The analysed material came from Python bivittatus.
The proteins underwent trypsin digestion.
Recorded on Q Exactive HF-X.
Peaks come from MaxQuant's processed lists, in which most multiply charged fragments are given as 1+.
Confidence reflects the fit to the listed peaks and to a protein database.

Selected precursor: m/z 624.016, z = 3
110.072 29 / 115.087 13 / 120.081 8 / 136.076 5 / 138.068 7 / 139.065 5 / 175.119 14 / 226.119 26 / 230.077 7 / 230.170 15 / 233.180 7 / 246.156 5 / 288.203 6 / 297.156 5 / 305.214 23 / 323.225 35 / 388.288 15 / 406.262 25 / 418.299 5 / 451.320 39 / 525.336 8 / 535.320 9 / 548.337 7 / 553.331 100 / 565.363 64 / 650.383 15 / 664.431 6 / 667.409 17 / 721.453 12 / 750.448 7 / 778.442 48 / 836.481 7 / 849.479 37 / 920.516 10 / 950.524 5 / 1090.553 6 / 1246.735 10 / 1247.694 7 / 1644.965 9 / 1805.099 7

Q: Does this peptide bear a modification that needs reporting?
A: Yes. Present: a TMTpro tag on the N-terminus, deamidation on N8 and a TMTpro tag on K12.

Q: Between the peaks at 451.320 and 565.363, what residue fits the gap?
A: Here the gap is 114.043, a match for asparagine (N) with its residue mass of 114.043.

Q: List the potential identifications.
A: (+304.21)-TFPQAANN(+0.98)GVNK(+304.21)
Assignment confidence: firm

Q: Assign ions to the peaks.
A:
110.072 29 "?" / 115.087 13 "?" / 120.081 8 "Imm-F" / 136.076 5 "?" / 138.068 7 "?" / 139.065 5 "?" / 175.119 14 "?" / 226.119 26 "int PQ" / 230.077 7 "int NN(+0.98)" / 230.170 15 "?" / 233.180 7 "?" / 246.156 5 "?" / 288.203 6 "?" / 297.156 5 "int PQA" / 305.214 23 "whole tag" / 323.225 35 "?" / 388.288 15 "?" / 406.262 25 "b1+" / 418.299 5 "?" / 451.320 39 "y1+" / 525.336 8 "a2+" / 535.320 9 "b2-H2O+" / 548.337 7 "y2-NH3+" / 553.331 100 "b2+" / 565.363 64 "y2+" / 650.383 15 "b3+" / 664.431 6 "y3+" / 667.409 17 "?" / 721.453 12 "y4+" / 750.448 7 "a4+" / 778.442 48 "b4+" / 836.481 7 "y5+" / 849.479 37 "b5+" / 920.516 10 "b6+" / 950.524 5 "y6+" / 1090.553 6 "?" / 1246.735 10 "?" / 1247.694 7 "?" / 1644.965 9 "?" / 1805.099 7 "?"

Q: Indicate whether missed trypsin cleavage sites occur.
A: It has none.

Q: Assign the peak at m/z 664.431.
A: The peak at m/z 664.431 belongs to y3+, i.e. the last 3 residues (VNK), charge 1+.

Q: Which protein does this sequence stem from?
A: palmitoyl-protein hydrolase (LYPLA2, A0A9F2QYA3), residues 154 to 165.

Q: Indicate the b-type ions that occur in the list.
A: b1, b2, b3, b4, b5 and b6.